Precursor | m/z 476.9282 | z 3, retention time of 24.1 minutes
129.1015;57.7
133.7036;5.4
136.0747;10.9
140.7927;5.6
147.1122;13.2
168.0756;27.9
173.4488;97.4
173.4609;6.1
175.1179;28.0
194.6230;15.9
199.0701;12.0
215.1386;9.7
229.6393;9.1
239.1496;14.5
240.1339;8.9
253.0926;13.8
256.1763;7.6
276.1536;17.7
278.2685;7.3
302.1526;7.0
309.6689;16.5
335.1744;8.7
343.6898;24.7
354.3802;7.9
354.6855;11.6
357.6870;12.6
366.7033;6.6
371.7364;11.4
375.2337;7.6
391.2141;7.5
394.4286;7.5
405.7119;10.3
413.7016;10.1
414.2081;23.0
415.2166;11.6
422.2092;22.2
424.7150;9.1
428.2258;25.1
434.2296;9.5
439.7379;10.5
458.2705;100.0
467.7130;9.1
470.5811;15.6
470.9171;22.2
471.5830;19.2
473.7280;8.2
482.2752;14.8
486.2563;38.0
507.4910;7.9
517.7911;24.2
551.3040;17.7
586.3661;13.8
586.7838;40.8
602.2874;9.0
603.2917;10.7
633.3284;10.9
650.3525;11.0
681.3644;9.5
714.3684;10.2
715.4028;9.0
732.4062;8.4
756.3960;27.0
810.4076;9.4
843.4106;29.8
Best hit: KREHYEKPSVR
Assignment confidence: 99%
Lower-ranked matches: -
Mods: none
Mass error: -0.4 ppm
Precursor neutral mass: 1427.763 Da
Residues whose order the peaks leave open: R2-H4, P8-V10
Marked peaks:
136.0747	Y immonium
175.1179	y1
229.6393	y4 2+
256.1763	y2-H2O
276.1536	b4 2+
357.6870	b5 2+
422.2092	b6 2+
434.2296	y10 3+
439.7379	y7 2+
458.2705	y4
486.2563	b7 2+
551.3040	b4
586.3661	y5
714.3684	b5
715.4028	y6
843.4106	b6

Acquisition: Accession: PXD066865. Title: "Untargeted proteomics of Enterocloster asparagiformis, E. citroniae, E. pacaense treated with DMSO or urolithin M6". The sample: material: cell lysate; treatment: vehicle (DMSO); time: 4 h. Digestion was done with trypsin. Mass spectrometer: Orbitrap Fusion.